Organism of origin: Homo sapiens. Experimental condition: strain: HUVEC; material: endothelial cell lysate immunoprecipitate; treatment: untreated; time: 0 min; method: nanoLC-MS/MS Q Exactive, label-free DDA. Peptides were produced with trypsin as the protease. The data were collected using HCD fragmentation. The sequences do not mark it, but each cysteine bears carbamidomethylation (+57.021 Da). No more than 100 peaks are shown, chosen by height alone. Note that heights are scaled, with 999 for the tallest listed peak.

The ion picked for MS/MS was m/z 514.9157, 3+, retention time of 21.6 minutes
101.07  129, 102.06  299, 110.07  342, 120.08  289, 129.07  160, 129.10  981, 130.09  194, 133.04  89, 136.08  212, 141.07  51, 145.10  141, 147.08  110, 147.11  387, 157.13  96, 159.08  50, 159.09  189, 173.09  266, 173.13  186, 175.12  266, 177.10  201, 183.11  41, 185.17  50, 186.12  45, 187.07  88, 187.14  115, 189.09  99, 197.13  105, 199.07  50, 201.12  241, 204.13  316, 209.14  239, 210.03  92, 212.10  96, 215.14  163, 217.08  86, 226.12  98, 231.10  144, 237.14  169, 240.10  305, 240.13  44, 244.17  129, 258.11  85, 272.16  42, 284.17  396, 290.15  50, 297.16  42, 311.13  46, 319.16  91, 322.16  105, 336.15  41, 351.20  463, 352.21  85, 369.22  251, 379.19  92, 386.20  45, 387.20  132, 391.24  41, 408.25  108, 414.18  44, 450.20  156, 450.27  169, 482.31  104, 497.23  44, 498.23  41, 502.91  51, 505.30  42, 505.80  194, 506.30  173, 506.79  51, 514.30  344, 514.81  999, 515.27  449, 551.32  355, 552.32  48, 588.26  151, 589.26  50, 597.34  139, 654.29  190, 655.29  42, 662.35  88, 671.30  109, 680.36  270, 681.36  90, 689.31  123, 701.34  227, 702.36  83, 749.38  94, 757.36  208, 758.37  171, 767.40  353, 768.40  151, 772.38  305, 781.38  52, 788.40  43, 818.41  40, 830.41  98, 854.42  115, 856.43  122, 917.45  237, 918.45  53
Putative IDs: {"ADKASDTSSETVFGK": 0.99}
Molecular formula: C64H103N17O27; Theoretical neutral mass: 1541.7209 Da; Mass error: +2.8 ppm; Protein match: Leucine zipper protein 1 (LUZP1, Q86V48); Taxon: Homo sapiens; Order not shown by the fragments: A1-D2, K3-A4, S5-D6
Peak labels: imm(E) at 102.06, imm(F) at 120.08, y1-H2O+ at 129.10, y1-NH3+ at 130.09, y1+ at 147.11, a2+ at 159.08, y2-H2O+ at 186.12, b2+ at 187.07, y2+ at 204.13, b3-H2O+ at 297.16, b7-H2O++ at 336.15, y3+ at 351.20, y3+ isotope at 352.21, b4+ at 386.20, y4+ at 450.27, y5+ at 551.32, y5+ isotope at 552.32, b6+ at 588.26, b6+ isotope at 589.26, y6-H2O+ at 662.35, b7-H2O+ at 671.30, y6+ at 680.36, y6+ isotope at 681.36, b7+ at 689.31, y7-H2O+ at 749.38, y7+ at 767.40, y7+ isotope at 768.40, y8+ at 854.42